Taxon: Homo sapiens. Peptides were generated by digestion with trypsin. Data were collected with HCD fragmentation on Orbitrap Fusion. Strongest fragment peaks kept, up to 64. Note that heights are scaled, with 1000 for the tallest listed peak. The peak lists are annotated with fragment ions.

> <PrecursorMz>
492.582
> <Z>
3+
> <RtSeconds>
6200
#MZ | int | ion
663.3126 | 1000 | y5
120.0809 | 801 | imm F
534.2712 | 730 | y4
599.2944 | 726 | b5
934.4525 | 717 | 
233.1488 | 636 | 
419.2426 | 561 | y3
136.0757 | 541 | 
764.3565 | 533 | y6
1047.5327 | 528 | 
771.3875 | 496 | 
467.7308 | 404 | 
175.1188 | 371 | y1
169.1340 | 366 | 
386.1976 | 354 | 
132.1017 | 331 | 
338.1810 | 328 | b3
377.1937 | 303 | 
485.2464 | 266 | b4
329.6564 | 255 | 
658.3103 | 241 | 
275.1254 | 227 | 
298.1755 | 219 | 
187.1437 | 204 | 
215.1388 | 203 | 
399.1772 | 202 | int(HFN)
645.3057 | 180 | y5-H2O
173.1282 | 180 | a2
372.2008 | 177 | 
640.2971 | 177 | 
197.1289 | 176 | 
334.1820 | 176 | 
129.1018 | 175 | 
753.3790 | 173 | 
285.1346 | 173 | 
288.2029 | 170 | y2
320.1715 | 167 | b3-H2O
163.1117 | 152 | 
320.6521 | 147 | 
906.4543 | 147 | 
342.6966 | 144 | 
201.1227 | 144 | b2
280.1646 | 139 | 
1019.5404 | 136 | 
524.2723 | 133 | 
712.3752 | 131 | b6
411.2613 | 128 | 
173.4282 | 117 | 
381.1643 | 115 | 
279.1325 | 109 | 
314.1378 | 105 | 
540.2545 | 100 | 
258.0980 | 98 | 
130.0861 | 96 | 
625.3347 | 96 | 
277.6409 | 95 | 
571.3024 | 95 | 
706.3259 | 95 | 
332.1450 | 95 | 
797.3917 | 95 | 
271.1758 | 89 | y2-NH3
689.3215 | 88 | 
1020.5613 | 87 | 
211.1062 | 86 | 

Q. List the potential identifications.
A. SLHFNITEDMLR - confident

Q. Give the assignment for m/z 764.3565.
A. The ion y6 accounts for m/z 764.3565: the last 6 residues (TEDMLR), charge 1+.

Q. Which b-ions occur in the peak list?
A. b2, b3, b4, b5 and b6.

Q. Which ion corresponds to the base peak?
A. m/z 663.3126 = y5; the last 5 residues (EDMLR), charge 1+.

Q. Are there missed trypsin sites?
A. No, none.